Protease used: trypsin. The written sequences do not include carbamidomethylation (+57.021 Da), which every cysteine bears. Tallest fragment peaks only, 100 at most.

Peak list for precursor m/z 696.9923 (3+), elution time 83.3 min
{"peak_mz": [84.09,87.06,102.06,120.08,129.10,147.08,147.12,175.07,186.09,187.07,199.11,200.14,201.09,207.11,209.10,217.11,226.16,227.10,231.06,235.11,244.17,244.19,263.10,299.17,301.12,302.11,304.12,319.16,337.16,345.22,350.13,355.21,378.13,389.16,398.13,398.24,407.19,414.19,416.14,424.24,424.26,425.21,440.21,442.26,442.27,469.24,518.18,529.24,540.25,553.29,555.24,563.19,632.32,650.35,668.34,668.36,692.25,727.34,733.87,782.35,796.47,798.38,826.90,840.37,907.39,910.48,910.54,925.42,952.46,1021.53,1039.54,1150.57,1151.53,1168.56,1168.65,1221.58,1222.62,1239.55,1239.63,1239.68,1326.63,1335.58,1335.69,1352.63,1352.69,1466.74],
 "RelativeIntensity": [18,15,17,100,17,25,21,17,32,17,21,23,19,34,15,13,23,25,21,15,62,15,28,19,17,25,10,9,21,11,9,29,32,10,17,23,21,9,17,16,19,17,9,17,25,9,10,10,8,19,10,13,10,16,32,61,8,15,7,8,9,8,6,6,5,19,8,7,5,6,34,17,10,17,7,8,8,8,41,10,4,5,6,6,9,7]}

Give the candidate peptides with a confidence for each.
SSFDDANLAEENKPEPTPK (99%)

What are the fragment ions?
244.17: y2
345.22: y3
442.26: y4
668.36: y6
910.48: y8
1039.54: y9
1168.56: y10
1239.63: y11
1352.69: y12
1466.74: y13
733.87: y13++
826.90: y15++
175.07: b2
424.26: y4-H2O
553.29: y5-H2O
650.35: y6-H2O
1021.53: y9-H2O
1150.57: y10-H2O
1151.53: y10-NH3
1221.58: y11-H2O
1222.62: y11-NH3
1335.69: y12-NH3
668.34: y12-NH3++
304.12: b3-H2O
147.08: a2
299.17: int(ANL)
350.13: int(SFD)
414.19: int(DANL)
469.24: int(ENKP)
120.08: imm F

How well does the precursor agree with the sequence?
Computed m/z 696.9955, giving -4.6 ppm error.